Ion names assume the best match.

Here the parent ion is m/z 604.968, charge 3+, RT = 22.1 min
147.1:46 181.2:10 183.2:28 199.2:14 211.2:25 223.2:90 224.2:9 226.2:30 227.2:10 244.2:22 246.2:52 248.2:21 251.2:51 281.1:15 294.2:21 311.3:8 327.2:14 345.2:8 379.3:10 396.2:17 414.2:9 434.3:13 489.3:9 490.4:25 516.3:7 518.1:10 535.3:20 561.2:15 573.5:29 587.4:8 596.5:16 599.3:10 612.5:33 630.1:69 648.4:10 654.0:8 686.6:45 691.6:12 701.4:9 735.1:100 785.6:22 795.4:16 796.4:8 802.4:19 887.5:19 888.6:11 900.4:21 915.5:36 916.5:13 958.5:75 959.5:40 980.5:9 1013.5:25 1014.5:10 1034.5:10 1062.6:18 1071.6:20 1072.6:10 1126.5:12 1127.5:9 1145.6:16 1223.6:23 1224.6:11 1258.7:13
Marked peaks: 147.1 (y1 +K); 246.2 (y2 +V); 181.2 (y3++ +D); 489.3 (y4 +Q); 701.4 (y6 +PD); 516.3 (y9++ +CAR); 1145.6 (y10 +N); 573.5 (y10++); 1258.7 (y11 +L); 630.1 (y11++); 686.6 (y12++ +L); 735.1 (y13++ +P); 490.4 (y13+++); 785.6 (y14++ +T); 244.2 (b2 +EN); 345.2 (b3 +T); 226.2 (b2-H2O); 327.2 (b3-H2O); 434.3 (b8-H2O++); 596.5 (b11-H2O++); 654.0 (b12-H2O++); 599.3 (p-H2O+++)
Assignment: ENTPLLNCARPDQDVK
Posterior probability: 0.99
Alternatives: n/a
Modifications: none; Calculated monoisotopic mass: 1811.8836 Da; Bonds covered: 11 of 15; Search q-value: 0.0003; Taxon: Mus musculus; Stretches of unproven order: E1-N2, C8-R10, P11-D12

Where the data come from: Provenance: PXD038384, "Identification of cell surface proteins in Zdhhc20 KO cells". The biological material was derived from Mus musculus. Cell surface proteins biotinylated with Sulfo-NHS-SS-biotin and enriched, then digested; about 1 µg loaded on Evotips and separated on an Evosep One (15 cm column, 44 min) coupled to an Orbitrap Fusion Lumos, positive mode, with ion trap CID MS2. Digest: trypsin. Acquisition details: instrument Orbitrap Fusion Lumos, fragmentation HCD. Expect fragment mass errors of up to 0.5 m/z.